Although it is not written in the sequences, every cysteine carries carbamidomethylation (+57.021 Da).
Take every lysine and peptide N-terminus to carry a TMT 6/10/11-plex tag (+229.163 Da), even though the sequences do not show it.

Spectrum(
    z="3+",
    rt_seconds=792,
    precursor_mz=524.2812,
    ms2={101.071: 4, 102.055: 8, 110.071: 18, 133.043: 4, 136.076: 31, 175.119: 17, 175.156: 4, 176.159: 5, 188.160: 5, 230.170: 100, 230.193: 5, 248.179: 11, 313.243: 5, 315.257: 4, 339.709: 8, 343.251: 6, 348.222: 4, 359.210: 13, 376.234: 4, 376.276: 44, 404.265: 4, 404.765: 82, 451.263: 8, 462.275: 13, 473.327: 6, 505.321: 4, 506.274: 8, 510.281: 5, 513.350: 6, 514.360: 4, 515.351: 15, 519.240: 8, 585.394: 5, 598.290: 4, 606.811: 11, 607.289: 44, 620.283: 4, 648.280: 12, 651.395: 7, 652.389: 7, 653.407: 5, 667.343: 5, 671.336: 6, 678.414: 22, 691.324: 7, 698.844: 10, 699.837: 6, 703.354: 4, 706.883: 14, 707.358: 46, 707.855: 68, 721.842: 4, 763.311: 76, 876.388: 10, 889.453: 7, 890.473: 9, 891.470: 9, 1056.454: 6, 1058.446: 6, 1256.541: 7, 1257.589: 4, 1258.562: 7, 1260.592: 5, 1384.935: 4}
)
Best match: ECEDIYRK, probability 0.99
Chemical formula: C62[13C]8H113N15[15N]2O21S
Calculated monoisotopic mass: 1569.8227 Da
Error: -0.6 ppm
Explained intensity: 52%
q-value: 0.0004
Protein match: Fibrinogen beta chain (FGB, Q02020)
Location: 214-221
Order not fixed by the main ion series: Y6-R7
Matched peaks: 376.28 y1+, 348.22 y3++, 404.77 y4++, 462.28 y5++, 606.81 y7++, 359.21 b1+, 519.24 b2+, 648.28 b3+, 763.31 b4+, 876.39 b5+, 598.29 b7++, 514.36 y2-H2O+, 515.35 y2-NH3+, 678.41 y3-NH3+, 339.71 y3-NH3++, 620.28 a3+, 102.06 imm(E), 133.04 imm(C(cam)), 136.08 imm(Y), 230.17 intact tag

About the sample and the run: The analysed material came from Gallus gallus. Recorded for this sample: strain: specific-pathogen-free chicken; material: bursa of Fabricius; fraction: 5. The digesting enzyme was trypsin. Mass spectrometer: Q Exactive Plus. Fragmentation method: HCD.